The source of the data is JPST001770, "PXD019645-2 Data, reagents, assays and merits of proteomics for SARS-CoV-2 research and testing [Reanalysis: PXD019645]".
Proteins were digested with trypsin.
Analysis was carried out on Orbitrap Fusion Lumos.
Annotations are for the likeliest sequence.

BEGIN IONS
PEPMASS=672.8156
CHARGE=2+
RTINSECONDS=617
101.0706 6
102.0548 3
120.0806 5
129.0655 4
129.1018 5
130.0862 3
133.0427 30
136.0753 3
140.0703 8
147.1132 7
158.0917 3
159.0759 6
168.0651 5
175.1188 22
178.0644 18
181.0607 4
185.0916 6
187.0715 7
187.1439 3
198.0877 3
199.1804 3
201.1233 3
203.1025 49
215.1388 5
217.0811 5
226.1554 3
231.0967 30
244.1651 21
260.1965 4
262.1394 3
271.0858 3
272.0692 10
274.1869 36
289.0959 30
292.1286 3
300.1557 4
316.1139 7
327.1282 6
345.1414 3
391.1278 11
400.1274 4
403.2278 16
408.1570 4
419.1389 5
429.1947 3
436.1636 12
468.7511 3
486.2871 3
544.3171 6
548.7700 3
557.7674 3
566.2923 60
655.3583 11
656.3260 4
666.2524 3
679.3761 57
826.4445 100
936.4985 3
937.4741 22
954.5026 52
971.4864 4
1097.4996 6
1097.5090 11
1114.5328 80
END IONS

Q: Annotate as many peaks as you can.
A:
m/z 175.1188: y1 +R
m/z 274.1869: y2 +V
m/z 403.2278: y3 +E
m/z 566.2923: y4 +Y
m/z 679.3761: y5 +L
m/z 826.4445: y6 +F
m/z 954.5026: y7 +Q
m/z 1114.5328: y8 +C[Carbamidomethyl]
m/z 557.7674: y8(2+)
m/z 231.0967: b2 +TE
m/z 391.1278: b3 +C[Carbamidomethyl]
m/z 666.2524: b5 +QF
m/z 158.0917: y1-NH3
m/z 936.4985: y7-H2O
m/z 937.4741: y7-NH3
m/z 468.7511: y7-H2O(2+)
m/z 1097.5090: y8-NH3
m/z 548.7700: y8-H2O(2+)
m/z 203.1025: a2
m/z 289.0959: internal C[Carbamidomethyl]Q
m/z 436.1636: internal C[Carbamidomethyl]QF
m/z 101.0706: Q immonium
m/z 102.0548: E immonium
m/z 120.0806: F immonium
m/z 133.0427: C(cam) immonium
m/z 136.0753: Y immonium

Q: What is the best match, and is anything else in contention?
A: TEC[Carbamidomethyl]QFLYEVR
Estimated confidence: confident, 99%

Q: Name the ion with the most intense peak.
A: It is y6 at m/z 826.4445: the last 6 residues (FLYEVR), charge 1+.